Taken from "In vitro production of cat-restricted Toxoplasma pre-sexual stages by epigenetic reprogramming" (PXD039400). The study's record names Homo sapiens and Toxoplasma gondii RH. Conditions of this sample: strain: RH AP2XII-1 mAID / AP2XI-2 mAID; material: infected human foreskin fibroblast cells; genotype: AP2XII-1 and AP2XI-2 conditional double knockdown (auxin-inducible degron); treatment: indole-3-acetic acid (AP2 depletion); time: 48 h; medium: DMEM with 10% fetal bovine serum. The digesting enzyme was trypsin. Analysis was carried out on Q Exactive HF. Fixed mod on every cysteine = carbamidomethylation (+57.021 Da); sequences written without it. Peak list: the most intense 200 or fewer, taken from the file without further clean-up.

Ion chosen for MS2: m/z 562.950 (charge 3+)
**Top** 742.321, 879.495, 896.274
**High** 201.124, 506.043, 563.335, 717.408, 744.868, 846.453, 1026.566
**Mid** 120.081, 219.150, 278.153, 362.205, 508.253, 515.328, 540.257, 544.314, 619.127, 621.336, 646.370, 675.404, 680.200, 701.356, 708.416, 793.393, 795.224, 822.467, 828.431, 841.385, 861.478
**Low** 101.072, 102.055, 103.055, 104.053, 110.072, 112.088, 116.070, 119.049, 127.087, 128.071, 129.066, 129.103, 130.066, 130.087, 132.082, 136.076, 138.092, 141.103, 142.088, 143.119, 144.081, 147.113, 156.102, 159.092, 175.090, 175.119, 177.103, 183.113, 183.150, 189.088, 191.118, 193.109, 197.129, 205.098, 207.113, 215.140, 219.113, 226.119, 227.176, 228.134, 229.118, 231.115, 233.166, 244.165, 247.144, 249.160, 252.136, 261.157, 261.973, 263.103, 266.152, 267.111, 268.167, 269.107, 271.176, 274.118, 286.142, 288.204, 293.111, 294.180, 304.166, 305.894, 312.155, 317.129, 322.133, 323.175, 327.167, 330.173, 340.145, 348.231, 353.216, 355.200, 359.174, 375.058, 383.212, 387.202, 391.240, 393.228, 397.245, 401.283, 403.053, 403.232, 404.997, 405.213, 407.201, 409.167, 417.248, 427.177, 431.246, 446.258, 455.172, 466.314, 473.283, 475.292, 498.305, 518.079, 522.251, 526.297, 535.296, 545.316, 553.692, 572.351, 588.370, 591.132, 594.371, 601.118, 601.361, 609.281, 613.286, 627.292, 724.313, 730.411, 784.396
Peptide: HMASLSDVEAMNLLR [99%]
Modified residues: none
Formula: C70H119N21O23S2
Explained intensity: 28%
Cleavages seen: 13 of 14
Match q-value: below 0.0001
Taxon: Toxoplasma gondii
Order taken from the database: H1-M2
Interpreted peaks: y1+ = 175.119, y2+ = 288.204, y3+ = 401.283, y4+ = 515.328, y5+ = 646.370, y6+ = 717.408, y7+ = 846.453, b2+ = 269.107, b3+ = 340.145, b4+ = 427.177, b5+ = 540.257, b6+ = 627.292, b7+ = 742.321, b8+ = 841.385, y2-NH3+ = 271.176, y4-NH3+ = 498.305, y7-H2O+ = 828.431, y13-NH3++ = 701.356, b3-H2O+ = 322.133, b4-H2O+ = 409.167, b5-H2O+ = 522.251, b6-H2O+ = 609.281, b7-H2O+ = 724.313, a3+ = 312.155, int AMN = 317.129, int MNL = 359.174, E immonium = 102.055, M immonium = 104.053, H immonium = 110.072, R-NH3 immonium = 112.088